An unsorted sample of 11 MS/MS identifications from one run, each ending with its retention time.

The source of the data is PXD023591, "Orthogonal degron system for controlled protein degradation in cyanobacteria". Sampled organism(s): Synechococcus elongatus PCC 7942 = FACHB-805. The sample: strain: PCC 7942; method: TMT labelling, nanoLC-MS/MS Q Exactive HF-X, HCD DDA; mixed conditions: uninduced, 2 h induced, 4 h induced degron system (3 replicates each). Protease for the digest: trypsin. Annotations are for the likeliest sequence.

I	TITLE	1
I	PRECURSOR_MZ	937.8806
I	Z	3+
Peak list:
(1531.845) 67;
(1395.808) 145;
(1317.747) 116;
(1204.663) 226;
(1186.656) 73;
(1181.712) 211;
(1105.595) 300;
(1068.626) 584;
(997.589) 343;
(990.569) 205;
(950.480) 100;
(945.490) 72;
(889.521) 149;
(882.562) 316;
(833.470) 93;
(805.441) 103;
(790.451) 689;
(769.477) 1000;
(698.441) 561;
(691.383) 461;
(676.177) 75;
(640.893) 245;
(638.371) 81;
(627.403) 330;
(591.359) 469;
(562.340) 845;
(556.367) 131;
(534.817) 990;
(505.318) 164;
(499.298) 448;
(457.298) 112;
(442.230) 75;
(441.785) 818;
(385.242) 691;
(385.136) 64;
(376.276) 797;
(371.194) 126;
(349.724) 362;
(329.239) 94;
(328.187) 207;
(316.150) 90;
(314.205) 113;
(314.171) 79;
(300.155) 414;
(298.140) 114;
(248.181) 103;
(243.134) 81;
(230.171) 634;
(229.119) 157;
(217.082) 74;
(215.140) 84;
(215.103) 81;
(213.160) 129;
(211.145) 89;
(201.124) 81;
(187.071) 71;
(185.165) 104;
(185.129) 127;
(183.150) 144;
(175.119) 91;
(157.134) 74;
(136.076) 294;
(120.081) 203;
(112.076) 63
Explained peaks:
  157.13 AI-28 internal
  185.13 AI internal
  185.17 LV-28 internal
  187.07 DA internal
  201.12 TV internal
  213.16 LV internal
  215.10 VD internal
  217.08 DT internal
  229.12 ID internal
  230.17 intact tag
  298.14 VDT-18 internal
  300.16 AID internal
  314.17 VDV internal
  316.15 VDT internal
  328.19 LVD internal
  329.24 b(1)
  371.19 AAID internal
  376.28 y(1)
  457.30 b(2)
  505.32 y(2)
  556.37 b(3)
  562.34 y(3)
  627.40 b(4)
  691.38 y(4)
  698.44 b(5)
  769.48 b(6)
  790.45 y(5)
  882.56 b(7)
  889.52 y(6)
  990.57 y(7)
  997.59 b(8)
  1068.63 b(9)
  1105.60 y(8)
  1181.71 b(10)
  1186.66 y(9)-18
  1204.66 y(9)
  1317.75 y(10)
  1395.81 b(12)
  1531.85 y(12)
Possible identities:
1. (tmt)-VQVAAAIDALVDVIVDTVVEGEK(tmt) [99%]
RT (min): 124.4

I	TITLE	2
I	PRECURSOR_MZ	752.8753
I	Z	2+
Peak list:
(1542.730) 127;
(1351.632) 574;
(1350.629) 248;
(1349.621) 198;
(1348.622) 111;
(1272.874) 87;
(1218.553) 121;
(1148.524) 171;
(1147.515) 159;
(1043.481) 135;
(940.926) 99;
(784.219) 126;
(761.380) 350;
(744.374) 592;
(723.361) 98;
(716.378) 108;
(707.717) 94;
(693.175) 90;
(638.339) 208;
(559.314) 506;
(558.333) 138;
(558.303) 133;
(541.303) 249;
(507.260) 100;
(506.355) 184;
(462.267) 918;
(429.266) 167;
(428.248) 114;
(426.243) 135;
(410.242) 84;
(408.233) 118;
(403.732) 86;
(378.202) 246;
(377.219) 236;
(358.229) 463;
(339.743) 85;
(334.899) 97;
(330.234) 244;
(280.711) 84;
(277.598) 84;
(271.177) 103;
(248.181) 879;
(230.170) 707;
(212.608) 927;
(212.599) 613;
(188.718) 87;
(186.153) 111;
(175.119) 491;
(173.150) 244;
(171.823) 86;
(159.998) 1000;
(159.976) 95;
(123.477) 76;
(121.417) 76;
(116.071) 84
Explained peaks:
  175.12 y(1)
  230.17 intact tag
  271.18 y(2)-17
  330.23 a(1)
  358.23 b(1)
  429.27 b(2)
  462.27 y(4)
  558.30 b(3)
  716.38 a(5)
  744.37 b(5)
  761.38 y(7)
  1043.48 b(8)
  1147.52 y(11)
  1148.52 y(11) 13C
Possible identities:
1. (tmt)-QAEGEPSDSSIR [99%]
RT (min): 21.0

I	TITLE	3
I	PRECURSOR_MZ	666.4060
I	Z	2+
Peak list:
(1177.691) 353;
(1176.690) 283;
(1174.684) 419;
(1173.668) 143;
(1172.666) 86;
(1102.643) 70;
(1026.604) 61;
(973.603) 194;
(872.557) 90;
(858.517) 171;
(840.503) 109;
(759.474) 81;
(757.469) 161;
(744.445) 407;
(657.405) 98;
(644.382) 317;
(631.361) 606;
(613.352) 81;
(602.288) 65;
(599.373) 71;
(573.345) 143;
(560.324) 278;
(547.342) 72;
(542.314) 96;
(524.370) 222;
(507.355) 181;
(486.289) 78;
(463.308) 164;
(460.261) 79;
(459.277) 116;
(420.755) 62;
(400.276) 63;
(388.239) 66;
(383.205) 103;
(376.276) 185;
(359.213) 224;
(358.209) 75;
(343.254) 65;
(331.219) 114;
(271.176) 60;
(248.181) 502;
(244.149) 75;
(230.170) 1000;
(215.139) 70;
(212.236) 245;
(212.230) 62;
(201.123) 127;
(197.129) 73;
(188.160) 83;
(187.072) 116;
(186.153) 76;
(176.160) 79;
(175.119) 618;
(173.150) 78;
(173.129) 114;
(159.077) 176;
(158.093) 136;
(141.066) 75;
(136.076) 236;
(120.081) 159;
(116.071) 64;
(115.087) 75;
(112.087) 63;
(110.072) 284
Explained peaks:
  112.09 imm(R-17)
  158.09 y(1)-17
  175.12 y(1)
  230.17 intact tag
  271.18 y(2)-17
  331.22 a(1)
  358.21 y(3)-17
  359.21 b(1)
  460.26 b(2)
  573.35 b(3)
  644.38 b(4)
  657.41 p-18^2
  757.47 b(5)
  759.47 y(7)
  840.50 b(6)-18
  858.52 b(6)
  872.56 y(8)
  973.60 y(9)
  1026.60 b(8)-18
Possible identities:
1. (tmt)-ETLALTVSLR [99%]
RT (min): 63.3

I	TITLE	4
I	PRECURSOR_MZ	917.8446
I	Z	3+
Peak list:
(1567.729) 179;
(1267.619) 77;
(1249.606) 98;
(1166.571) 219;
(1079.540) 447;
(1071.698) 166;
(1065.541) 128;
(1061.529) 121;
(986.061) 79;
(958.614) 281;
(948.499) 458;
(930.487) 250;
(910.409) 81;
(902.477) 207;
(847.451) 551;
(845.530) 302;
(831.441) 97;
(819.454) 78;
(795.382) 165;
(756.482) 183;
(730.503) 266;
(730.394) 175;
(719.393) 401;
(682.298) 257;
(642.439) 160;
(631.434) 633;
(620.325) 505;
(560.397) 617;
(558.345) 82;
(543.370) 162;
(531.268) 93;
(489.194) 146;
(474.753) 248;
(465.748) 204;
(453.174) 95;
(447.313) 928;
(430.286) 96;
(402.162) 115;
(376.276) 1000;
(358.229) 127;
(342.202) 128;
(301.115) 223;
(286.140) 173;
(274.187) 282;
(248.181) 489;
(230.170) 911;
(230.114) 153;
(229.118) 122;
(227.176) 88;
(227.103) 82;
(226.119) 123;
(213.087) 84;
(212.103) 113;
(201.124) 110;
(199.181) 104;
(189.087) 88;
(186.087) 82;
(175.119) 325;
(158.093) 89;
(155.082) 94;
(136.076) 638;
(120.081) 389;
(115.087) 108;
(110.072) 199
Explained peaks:
  120.08 imm(F)
  158.09 QG-28 internal
  186.09 QG internal
  189.09 ST internal
  199.18 II-28 internal
  201.12 DI-28 internal
  212.10 QT-18 internal
  227.18 II internal
  229.12 DI internal
  230.11 QT internal
  230.17 intact tag
  286.14 GDI internal
  301.12 QGD internal
  342.20 DII internal
  358.23 b(1)
  376.28 y(1)
  402.16 TQGD internal
  430.29 y(2)-17
  447.31 y(2)
  543.37 y(3)-17
  560.40 y(3)
  620.33 b(3)
  631.43 y(4)
  719.39 b(4)
  730.50 y(5)
  819.45 a(5)
  845.53 y(6)
  847.45 b(5)
  930.49 b(6)-18
  948.50 b(6)
  958.61 y(7)
  1061.53 b(7)-18
  1071.70 y(8)
  1079.54 b(7)
  1166.57 b(8)
  1249.61 b(9)-18
  1267.62 b(9)
  1567.73 b(12)
Possible identities:
1. (tmt)-QFDVQTMSTQGDIILDVALAK(tmt) [99%]
RT (min): 102.8

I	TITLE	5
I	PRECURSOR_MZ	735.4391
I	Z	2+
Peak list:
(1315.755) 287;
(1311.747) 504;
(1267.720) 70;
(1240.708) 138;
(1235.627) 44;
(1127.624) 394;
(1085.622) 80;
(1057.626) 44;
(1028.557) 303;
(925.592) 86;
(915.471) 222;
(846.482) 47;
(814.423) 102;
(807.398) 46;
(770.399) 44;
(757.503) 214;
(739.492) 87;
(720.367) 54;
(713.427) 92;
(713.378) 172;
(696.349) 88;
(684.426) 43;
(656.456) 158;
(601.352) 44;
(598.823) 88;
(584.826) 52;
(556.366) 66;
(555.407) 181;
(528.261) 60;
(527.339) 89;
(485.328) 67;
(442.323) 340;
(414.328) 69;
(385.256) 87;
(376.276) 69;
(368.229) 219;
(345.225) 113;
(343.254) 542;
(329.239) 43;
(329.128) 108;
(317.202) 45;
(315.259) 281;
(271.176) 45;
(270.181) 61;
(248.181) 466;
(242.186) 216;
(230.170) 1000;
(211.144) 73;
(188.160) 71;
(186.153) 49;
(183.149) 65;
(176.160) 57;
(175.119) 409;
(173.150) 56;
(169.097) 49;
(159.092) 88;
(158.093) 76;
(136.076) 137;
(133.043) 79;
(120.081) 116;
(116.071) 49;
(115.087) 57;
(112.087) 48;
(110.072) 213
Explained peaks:
  112.09 imm(R-17)
  133.04 imm(C(cam))
  158.09 y(1)-17
  169.10 PA internal
  175.12 y(1)
  183.15 PL-28 internal
  211.14 PL internal
  230.17 intact tag
  271.18 y(2)-17
  315.26 a(1)
  329.13 PAC(cam) internal
  343.25 b(1)
  368.23 y(3)-17
  385.26 y(3)
  414.33 a(2)
  442.32 b(2)
  528.26 y(4)-17
  555.41 b(3)
  656.46 b(4)
  696.35 y(6)-17
  713.38 y(6)
  739.49 b(5)-18
  757.50 b(5)
  814.42 y(7)
  915.47 y(8)
  925.59 b(7)
  1028.56 y(9)
  1057.63 a(8)
  1085.62 b(8)
  1127.62 y(10)
Possible identities:
1. (tmt)-LVLTTPAC(cam)PLR [99%]
RT (min): 61.1

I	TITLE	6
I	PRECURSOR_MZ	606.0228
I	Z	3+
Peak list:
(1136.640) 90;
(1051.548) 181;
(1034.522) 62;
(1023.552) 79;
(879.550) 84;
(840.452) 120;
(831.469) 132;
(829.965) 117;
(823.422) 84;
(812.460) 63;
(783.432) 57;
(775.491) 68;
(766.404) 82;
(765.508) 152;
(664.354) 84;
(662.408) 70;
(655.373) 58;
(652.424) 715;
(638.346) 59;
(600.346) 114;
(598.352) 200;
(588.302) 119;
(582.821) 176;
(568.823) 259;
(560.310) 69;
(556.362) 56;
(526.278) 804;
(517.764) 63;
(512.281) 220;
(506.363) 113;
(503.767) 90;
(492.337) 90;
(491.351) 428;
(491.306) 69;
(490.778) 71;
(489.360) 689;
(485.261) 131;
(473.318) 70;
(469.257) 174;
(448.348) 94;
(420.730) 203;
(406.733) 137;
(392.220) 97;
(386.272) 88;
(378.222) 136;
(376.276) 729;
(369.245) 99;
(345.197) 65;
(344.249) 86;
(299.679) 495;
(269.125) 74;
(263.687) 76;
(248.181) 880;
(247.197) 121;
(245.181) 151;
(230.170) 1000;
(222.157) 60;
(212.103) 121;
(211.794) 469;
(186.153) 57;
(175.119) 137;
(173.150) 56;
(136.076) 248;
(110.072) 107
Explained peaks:
  136.08 imm(Y)
  212.10 PN internal
  230.17 intact tag
  245.18 y(2)^2
  269.13 GPN internal
  299.68 b(3)^2
  376.28 y(1)
  386.27 b(1)
  392.22 b(5)^2
  420.73 b(6)^2
  469.26 b(7)^2
  489.36 y(2)
  517.76 b(8)-17^2
  526.28 b(8)^2
  582.82 b(9)^2
  598.35 b(3)
  600.35 p-17^3
  638.35 b(4)-17
  652.42 y(3)
  655.37 b(4)
  664.35 b(10)^2
  765.51 y(4)
  766.40 b(5)-17
  783.43 b(5)
  812.46 a(6)
  823.42 b(6)-17
  840.45 b(6)
  879.55 y(5)
  1023.55 a(8)
  1034.52 b(8)-17
  1051.55 b(8)
Possible identities:
1. (tmt)-RPDGQGPNIYLK(tmt) [99%]
RT (min): 39.3

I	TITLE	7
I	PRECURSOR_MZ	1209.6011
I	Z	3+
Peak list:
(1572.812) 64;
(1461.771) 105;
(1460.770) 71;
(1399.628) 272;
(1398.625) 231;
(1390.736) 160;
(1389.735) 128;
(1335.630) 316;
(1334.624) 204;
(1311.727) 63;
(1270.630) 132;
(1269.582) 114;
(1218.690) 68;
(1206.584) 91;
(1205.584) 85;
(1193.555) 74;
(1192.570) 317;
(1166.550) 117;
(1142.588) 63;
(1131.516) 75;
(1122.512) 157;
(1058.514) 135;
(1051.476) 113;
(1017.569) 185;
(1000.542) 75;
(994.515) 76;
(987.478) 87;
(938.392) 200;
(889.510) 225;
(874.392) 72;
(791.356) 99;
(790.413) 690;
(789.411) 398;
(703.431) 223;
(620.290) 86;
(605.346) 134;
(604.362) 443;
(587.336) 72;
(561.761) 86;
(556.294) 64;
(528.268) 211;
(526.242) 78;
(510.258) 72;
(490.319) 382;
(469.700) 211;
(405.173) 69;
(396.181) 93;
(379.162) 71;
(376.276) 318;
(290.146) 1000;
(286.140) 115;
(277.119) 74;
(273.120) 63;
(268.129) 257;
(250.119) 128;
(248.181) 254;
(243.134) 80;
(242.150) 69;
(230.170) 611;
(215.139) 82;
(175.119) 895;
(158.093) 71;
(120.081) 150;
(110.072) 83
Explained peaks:
  120.08 imm(F)
  230.17 intact tag
  268.13 PST-18 internal
  286.14 PST internal
  376.28 y(1)
  490.32 y(2)
  528.27 PSTIE internal
  556.29 b(4)-64
  587.34 y(3)-17
  604.36 y(3)
  620.29 b(4)
  703.43 y(4)
  791.36 b(6)
  874.39 b(7)-64
  889.51 y(5)
  938.39 b(7)
  987.48 b(8)-64
  1000.54 y(6)-17
  1017.57 y(6)
  1051.48 b(8)
  1058.51 b(9)-64
  1122.51 b(9)
  1205.58 b(10)-64
  1206.58 b(10)-64 13C
  1269.58 b(10)
  1334.62 b(11)-64
  1335.63 b(11)-64 13C
  1389.74 y(10)
  1390.74 y(10) 13C
  1398.63 b(11)
  1399.63 b(11) 13C
  1460.77 y(11)
  1461.77 y(11) 13C
Possible identities:
1. (tmt)-M(ox)GADNGM(ox)LAFEPSTIEIQAGDTVQWVNNK(tmt) [99%]
RT (min): 87.6

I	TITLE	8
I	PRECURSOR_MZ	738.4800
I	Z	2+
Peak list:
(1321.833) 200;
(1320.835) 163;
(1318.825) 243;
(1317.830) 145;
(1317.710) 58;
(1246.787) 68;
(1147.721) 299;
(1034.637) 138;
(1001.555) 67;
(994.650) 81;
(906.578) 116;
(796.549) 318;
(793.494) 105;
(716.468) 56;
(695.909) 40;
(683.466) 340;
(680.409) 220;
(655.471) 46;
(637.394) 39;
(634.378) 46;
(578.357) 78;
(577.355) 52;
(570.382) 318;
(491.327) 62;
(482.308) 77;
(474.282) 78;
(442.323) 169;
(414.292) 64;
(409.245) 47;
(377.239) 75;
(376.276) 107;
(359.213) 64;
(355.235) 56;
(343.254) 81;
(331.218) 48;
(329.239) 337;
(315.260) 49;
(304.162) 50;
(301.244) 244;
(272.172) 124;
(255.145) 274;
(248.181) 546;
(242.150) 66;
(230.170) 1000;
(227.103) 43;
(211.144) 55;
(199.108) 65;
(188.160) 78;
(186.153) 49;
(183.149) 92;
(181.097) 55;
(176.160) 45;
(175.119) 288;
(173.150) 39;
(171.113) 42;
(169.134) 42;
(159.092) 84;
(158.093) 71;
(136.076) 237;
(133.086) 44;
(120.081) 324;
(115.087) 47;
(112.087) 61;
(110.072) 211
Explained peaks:
  112.09 imm(R-17)
  158.09 y(1)-17
  175.12 y(1)
  230.17 intact tag
  255.15 y(2)-17
  272.17 y(2)
  301.24 a(1)
  329.24 b(1)
  355.24 LQL internal
  409.25 LPTP internal
  442.32 b(2)
  482.31 y(4)
  570.38 b(3)
  655.47 a(4)
  680.41 y(6)
  683.47 b(4)
  793.49 y(7)
  796.55 b(5)
  906.58 y(8)
  994.65 b(7)
  1034.64 y(9)
  1147.72 y(10)
Possible identities:
1. (tmt)-VLQLLPTPIPR [99%]
RT (min): 81.1

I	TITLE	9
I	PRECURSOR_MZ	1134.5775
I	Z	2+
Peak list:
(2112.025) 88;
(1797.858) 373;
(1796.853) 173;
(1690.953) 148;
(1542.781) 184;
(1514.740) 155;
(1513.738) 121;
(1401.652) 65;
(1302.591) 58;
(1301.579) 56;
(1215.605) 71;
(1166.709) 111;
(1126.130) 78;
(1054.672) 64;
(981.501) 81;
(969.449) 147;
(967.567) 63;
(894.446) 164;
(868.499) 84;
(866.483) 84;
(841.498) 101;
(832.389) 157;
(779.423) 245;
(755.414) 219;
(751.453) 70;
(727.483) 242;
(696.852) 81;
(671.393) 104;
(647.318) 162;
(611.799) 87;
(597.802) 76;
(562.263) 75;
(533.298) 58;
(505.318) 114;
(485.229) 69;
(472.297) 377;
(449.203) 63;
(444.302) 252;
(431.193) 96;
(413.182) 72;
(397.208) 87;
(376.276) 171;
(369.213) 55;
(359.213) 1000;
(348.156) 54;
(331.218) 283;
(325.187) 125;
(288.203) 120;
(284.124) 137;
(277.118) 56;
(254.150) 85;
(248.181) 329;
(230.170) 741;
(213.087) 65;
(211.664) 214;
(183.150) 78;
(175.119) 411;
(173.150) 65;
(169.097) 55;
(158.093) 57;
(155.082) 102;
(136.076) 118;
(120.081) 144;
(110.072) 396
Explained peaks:
  120.08 imm(F)
  136.08 imm(Y)
  158.09 y(1)-17
  175.12 y(1)
  230.17 intact tag
  284.12 PAD internal
  331.22 a(1)
  359.21 b(1)
  397.21 IPAD internal
  444.30 a(2)
  472.30 b(2)
  755.41 b(5)
  779.42 y(6)
  868.50 b(6)
  894.45 y(7)
  967.57 b(7)
  1301.58 y(10)
  1302.59 y(10) 13C
  1513.74 y(12)
  1514.74 y(12) 13C
  1796.85 y(15)
Possible identities:
1. (tmt)-EIPADIVYEDDLC(cam)LAFR [99%]
RT (min): 92.4

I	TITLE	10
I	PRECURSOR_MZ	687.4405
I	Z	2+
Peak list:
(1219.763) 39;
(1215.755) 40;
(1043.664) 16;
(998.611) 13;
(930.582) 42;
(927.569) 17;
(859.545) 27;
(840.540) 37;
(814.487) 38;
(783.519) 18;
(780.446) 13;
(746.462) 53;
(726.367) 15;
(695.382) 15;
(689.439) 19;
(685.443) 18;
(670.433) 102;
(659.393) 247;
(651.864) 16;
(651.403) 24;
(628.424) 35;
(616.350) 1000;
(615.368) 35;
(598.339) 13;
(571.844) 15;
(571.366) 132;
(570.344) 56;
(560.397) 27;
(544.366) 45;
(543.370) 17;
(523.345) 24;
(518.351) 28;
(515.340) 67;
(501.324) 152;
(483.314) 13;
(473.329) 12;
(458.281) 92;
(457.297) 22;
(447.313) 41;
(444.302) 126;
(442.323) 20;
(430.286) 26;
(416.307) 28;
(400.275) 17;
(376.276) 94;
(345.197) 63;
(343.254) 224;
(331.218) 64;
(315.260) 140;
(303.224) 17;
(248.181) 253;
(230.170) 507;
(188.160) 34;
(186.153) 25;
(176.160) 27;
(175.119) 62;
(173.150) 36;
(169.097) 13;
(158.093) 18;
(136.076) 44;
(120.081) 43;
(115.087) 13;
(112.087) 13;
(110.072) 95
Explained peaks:
  230.17 intact tag
  303.22 a(1)
  331.22 b(1)
  376.28 y(1)
  416.31 a(2)
  430.29 y(2)-17
  444.30 b(2)
  447.31 y(2)
  515.34 b(3)
  543.37 y(3)-17
  560.40 y(3)
  628.42 b(4)
  685.44 b(5)
  689.44 y(4)
  746.46 y(5)
  814.49 b(6)
  859.55 y(6)
  927.57 b(7)
  930.58 y(7)
  998.61 b(8)
  1043.66 y(8)
Possible identities:
1. (tmt)-TIALGELAK(tmt) [99%]
RT (min): 60.5

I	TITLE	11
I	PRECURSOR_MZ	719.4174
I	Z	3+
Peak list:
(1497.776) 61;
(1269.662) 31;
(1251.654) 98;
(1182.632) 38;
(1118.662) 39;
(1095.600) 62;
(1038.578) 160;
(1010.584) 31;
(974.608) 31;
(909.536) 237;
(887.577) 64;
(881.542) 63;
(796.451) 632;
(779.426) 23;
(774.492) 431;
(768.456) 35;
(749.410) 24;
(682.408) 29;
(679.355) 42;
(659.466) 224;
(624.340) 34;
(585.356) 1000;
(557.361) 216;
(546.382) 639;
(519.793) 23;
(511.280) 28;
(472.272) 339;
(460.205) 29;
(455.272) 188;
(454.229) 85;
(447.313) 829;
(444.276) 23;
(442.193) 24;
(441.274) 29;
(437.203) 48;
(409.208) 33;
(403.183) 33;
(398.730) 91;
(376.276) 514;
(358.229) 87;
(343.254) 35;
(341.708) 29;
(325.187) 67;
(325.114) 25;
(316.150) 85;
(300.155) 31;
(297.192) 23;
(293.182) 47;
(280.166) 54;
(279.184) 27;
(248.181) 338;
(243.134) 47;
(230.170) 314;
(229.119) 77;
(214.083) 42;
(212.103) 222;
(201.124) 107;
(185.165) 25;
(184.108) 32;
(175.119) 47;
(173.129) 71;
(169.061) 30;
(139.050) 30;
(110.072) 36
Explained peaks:
  173.13 SI-28 internal
  184.11 PN-28 internal
  201.12 SI internal
  212.10 PN internal
  229.12 ID internal
  230.17 intact tag
  243.13 LE internal
  300.16 LEG internal
  316.15 SID internal
  325.19 NLP internal
  358.23 b(1)
  376.28 y(1)
  403.18 SSID internal
  441.27 IDIV internal
  444.28 a(2)
  447.31 y(2)
  454.23 PNLE internal
  472.27 b(2)
  546.38 y(3)
  557.36 a(3)
  585.36 b(3)
  659.47 y(4)
  682.41 b(4)
  768.46 a(5)
  774.49 y(5)
  779.43 b(5)-17
  796.45 b(5)
  881.54 a(6)
  887.58 y(6)
  909.54 b(6)
  974.61 y(7)
  1010.58 a(7)
  1038.58 b(7)
  1095.60 b(8)
  1118.66 y(9)
  1182.63 b(9)
  1251.65 b(10)-18
  1269.66 b(10)
  1497.78 b(12)
Possible identities:
1. (tmt)-QNLPNLEGSSIDIVAK(tmt) [99%]
RT (min): 71.2